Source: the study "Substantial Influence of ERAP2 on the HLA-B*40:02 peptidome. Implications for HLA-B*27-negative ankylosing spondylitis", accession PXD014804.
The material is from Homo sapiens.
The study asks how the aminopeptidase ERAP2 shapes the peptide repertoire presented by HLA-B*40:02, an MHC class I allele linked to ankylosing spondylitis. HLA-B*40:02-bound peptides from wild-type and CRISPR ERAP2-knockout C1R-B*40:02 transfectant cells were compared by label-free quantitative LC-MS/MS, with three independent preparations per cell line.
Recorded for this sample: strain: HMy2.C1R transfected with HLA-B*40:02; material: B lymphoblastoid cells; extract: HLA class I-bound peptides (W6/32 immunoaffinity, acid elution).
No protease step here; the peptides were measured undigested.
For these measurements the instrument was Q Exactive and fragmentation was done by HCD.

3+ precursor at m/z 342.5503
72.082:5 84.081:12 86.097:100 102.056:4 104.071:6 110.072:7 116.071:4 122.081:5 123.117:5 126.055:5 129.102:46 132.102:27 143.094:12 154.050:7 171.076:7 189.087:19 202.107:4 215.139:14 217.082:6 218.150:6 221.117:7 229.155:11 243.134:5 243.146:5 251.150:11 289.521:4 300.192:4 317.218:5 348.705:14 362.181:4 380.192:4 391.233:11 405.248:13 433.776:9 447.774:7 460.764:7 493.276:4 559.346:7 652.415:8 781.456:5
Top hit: LEKNKIPAL [0.90]
PTMs: none | Elemental formula: C47H84N12O13 | Theoretical neutral mass: 1024.6281 Da | Precursor error: +1.0 ppm | Organism: Homo sapiens | Neutral mass: 1024.629 Da
Explained peaks: 84.081 [immonium K-NH3] | 86.097 [immonium L/I] | 102.056 [immonium E] | 132.102 [y1] | 215.139 [a2] | 243.134 [b2] | 300.192 [y3] | 447.774 [b8^2]